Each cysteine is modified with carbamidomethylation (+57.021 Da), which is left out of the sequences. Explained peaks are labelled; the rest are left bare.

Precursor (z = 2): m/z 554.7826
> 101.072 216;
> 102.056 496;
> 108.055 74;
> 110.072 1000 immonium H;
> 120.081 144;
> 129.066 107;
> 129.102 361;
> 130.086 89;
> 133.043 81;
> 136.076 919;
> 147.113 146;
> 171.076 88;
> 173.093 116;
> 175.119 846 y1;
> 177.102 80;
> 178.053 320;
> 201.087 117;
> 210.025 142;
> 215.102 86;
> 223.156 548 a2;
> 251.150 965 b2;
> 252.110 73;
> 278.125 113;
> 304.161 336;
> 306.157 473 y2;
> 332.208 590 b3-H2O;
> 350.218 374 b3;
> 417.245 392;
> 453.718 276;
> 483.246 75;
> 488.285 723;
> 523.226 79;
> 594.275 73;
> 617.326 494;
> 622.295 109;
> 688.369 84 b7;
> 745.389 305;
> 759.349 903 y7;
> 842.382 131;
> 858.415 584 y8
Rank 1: HLVPSPGDMR
Certainty: 98%
PTMs: none | Error: +1.0 ppm | Explained intensity: 49% | Cleavages seen: 5 of 9 | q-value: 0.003 | From protein: Apolipoprotein N (Apon, G3X9D6) | Protein positions: 129-138 | Measured neutral mass: 1107.551 Da | Stretches of unproven order: H1-L2, P4-G7

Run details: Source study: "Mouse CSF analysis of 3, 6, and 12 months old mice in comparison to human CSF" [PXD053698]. Species listed for the study: Homo sapiens and Mus musculus. Sample conditions: material: cerebrospinal fluid. Cleavage enzyme: trypsin. Run on Q Exactive, fragmented with HCD.